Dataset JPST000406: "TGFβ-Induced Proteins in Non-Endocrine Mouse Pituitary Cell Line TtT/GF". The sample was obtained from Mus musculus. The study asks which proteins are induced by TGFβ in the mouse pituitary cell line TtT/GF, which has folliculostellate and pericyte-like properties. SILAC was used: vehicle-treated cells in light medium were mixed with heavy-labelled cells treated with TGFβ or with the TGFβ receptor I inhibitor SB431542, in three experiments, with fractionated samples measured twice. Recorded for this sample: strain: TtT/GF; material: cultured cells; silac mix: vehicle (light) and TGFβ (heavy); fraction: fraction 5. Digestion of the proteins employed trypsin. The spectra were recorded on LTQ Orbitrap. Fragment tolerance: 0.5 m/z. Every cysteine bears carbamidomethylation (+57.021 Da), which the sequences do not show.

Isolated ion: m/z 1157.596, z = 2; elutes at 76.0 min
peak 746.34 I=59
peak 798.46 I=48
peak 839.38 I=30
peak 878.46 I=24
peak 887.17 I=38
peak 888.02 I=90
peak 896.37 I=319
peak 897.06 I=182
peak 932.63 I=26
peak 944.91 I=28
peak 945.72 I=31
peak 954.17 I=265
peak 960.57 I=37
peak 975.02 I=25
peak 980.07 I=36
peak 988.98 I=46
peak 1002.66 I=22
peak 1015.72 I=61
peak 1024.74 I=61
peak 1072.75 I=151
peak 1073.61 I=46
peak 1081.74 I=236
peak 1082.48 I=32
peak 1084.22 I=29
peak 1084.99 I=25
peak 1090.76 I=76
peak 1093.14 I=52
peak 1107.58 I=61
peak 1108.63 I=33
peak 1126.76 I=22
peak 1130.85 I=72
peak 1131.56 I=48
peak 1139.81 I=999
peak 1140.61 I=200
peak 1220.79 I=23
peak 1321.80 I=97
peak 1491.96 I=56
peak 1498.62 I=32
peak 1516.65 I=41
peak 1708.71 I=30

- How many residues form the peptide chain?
  20 residues.

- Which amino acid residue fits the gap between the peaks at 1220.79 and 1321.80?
  The step is 101.01; threonine (T) has residue mass 101.05 and matches it.

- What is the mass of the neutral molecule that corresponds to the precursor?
  Computed: 2313.177 Da. Method: (m/z − 1.00728) × 2.

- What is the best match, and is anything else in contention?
  1) EYDDNGEGITIFR(+6)PLHLANK(+6) 0.99

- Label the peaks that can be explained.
  746.34 y13^2, 798.46 y7, 839.38 y15^2, 896.37 y16^2, 954.17 y17^2, 960.57 y8, 988.98 b17^2, 1081.74 b19^2, 1093.14 y19^2, 1107.58 y9, 1108.63 y9+i, 1220.79 y10, 1321.80 y11, 1491.96 y13, 1498.62 b13-H2O, 1516.65 b13, 1708.71 b15-H2O

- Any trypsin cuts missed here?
  Missed sites: 0.